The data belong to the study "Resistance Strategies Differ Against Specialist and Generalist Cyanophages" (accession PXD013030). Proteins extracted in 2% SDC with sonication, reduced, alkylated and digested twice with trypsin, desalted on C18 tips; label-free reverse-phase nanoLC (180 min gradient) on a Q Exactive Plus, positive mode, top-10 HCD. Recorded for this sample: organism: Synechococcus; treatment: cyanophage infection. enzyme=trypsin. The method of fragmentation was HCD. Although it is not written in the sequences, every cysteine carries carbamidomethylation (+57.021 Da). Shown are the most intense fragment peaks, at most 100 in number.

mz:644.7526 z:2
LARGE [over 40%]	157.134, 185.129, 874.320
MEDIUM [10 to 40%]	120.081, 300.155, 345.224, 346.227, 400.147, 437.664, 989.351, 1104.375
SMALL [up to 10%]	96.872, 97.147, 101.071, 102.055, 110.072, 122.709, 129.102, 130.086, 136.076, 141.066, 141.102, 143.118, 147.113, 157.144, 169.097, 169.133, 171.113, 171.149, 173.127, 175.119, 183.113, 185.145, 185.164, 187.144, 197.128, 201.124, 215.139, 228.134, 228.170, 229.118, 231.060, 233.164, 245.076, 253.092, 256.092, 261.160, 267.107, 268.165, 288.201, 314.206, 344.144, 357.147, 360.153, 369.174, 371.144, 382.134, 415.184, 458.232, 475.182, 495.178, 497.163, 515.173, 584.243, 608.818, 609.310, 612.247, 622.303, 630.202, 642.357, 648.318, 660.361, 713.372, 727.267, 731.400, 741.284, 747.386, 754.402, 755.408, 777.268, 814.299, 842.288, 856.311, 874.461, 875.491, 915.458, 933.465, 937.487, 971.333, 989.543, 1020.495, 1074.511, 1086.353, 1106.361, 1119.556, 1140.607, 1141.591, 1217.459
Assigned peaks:
m/z 400.147: y_3
m/z 515.173: y_4
m/z 630.202: y_5
m/z 777.268: y_6
m/z 874.320: y_7
m/z 437.664: y_7++
m/z 989.351: y_8
m/z 495.178: y_8++
m/z 1104.375: y_9
m/z 1217.459: y_10
m/z 185.129: b_2
m/z 300.155: b_3
m/z 415.184: b_4
m/z 245.076: y_2-H2O
m/z 382.134: y_3-H2O
m/z 497.163: y_4-H2O
m/z 856.311: y_7-H2O
m/z 971.333: y_8-H2O
m/z 157.134: a_2
m/z 201.124: internal-LD-CO
m/z 229.118: internal-LD
m/z 231.060: internal-DD
m/z 253.092: internal-DH
m/z 267.107: internal-HE
m/z 344.144: internal-LDD
m/z 360.153: internal-DPF
m/z 475.182: internal-DDPF
m/z 741.284: internal-PFDDHE
m/z 102.055: E immonium
m/z 110.072: H immonium
m/z 120.081: F immonium
ID: ALDDPFDDHED
Probability: 0.99
Modified residues: none
Molecular formula: C54H73N13O24
Precursor mass error: +1.2 ppm
Share of listed intensity explained: 70%
Precursor neutral mass: 1287.491 Da
Residues the ladder does not order: H9-D11